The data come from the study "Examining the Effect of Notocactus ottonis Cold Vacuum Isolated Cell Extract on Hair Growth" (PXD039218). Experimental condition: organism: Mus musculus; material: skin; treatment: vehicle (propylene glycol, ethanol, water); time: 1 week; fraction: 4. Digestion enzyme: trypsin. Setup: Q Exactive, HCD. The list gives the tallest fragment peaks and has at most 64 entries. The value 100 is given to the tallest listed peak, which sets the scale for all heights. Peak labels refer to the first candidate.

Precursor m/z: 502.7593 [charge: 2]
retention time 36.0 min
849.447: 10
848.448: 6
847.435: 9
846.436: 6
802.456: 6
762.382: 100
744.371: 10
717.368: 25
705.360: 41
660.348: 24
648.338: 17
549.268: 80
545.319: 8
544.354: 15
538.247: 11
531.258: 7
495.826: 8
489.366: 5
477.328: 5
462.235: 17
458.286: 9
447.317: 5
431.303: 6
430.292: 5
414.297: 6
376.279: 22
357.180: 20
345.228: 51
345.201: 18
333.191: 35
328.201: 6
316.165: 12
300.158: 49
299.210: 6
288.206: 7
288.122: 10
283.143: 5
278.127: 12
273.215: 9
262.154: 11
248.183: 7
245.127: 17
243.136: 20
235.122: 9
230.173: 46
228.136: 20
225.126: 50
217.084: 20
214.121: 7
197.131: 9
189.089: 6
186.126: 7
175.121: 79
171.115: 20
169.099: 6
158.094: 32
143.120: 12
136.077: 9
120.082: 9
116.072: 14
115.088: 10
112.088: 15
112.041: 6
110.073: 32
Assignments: 112.088 [imm R-NH3]; 143.120 [internal LG-CO]; 158.094 [y1-NH3+]; 171.115 [internal LG]; 175.121 [y1+]; 189.089 [internal SE-CO]; 214.121 [internal GGV]; 217.084 [internal SE]; 225.126 [b2-H2O+]; 228.136 [internal LGG]; 243.136 [b2+]; 245.127 [y2-NH3+]; 262.154 [y2+]; 288.122 [internal SEA]; 300.158 [b3+]; 316.165 [y3-NH3+]; 333.191 [y3+]; 357.180 [b4+]; 462.235 [y4+]; 531.258 [y5-H2O+]; 549.268 [y5+]; 648.338 [y6+]; 705.360 [y7+]; 744.371 [y8-H2O+]; 762.382 [y8+]
Match: (+42.01)-SLGGVSEASR
Reliability: confident
Modified residues: acetylation on the N-terminus | Calculated mass: 1003.4934 Da | Intensity explained: 60% | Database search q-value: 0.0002 | Observed mass: 1003.504 Da